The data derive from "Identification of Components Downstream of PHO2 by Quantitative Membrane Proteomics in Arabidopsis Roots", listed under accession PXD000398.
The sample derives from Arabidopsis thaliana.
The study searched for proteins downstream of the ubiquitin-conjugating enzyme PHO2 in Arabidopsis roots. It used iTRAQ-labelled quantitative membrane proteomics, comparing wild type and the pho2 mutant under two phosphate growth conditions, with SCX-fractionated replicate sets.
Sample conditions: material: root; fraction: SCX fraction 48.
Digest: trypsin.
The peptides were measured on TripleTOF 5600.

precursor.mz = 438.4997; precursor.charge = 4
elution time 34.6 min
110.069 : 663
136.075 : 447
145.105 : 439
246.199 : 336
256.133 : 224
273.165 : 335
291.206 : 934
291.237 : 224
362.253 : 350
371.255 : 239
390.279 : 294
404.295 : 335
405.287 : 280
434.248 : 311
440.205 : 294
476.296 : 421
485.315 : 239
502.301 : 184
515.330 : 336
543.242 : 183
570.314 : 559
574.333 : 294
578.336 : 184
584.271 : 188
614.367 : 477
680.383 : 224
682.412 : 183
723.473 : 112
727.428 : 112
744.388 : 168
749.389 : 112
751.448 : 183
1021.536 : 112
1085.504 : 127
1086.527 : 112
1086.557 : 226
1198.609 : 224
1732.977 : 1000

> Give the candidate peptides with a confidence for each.
1. [+144.1021]-QVLEHPWIQNAK[+144.1021]: near certain

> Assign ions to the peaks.
immonium H = 110.069, b1 = 273.165, y2 = 362.253, parent-17^4+ = 434.248, y3 = 476.296, b3 = 485.315, b8^2+ = 574.333, b4 = 614.367